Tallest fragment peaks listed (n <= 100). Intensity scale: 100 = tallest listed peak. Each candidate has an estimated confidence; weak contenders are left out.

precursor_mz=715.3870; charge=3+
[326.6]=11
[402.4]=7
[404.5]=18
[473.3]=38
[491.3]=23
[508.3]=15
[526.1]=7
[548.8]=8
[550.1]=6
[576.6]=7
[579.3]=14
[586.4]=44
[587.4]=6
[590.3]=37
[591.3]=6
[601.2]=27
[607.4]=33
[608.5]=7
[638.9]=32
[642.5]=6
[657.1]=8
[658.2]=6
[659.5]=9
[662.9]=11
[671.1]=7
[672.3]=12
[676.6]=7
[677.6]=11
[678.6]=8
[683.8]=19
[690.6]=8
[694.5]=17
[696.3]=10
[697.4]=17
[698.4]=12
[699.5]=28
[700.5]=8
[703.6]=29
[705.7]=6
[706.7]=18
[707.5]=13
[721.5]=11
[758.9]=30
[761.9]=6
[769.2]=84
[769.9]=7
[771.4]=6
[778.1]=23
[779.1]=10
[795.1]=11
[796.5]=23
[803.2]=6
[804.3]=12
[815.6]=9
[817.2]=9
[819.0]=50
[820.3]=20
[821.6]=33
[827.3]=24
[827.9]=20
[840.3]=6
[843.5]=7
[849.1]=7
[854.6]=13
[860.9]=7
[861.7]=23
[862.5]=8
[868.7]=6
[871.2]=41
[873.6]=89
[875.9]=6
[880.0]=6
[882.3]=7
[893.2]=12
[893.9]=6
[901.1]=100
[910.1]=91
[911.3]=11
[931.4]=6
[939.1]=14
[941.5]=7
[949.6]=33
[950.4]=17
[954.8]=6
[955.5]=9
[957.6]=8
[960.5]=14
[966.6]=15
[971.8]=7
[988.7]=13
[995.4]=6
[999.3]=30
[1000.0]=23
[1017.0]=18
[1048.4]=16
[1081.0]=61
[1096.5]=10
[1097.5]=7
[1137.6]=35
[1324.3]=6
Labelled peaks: y3+ 404.5, y4+ 491.3, y5+ 590.3, y5+ isotope 591.3, b6+ 607.4, b6+ isotope 608.5, b12++ 642.5, b13++ 671.1, y12++ 677.6, b7+ 694.5, y6+ 703.6, b14++ 721.5, b15-H2O++ or y14++ 769.2, b15++ 778.1, b16++ 827.9, y8-H2O+ 843.5, y8+ or y16++ 861.7, b17++ 871.2, y17++ 910.1, y18++ 966.6
Candidate sequences:
1) VLLPALSPTMEMGTIVSWAK [near certain]
PTMs: none | Chemical formula: C98H162N22O27S2 | Monoisotopic mass: 2143.1421 Da | Error: -1.4 ppm | Matched intensity: 28% | Bond coverage: 11 of 19 | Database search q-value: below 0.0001 | Protein match: Acetyltransferase component of pyruvate dehydrogenase complex (BEMITA_LOCUS8955, A0A7S5HG19) | Species: Bemisia tabaci | Precursor neutral mass: 2143.139 Da

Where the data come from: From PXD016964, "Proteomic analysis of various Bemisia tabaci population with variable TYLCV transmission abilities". The sample comes from Bemisia tabaci. Sample details: material: whole adult insects; medium: cotton seedlings. Protein digestion was performed with trypsin. Instrument for these spectra: LTQ Orbitrap Velos. MS2 resolution: low (0.5 m/z tolerance).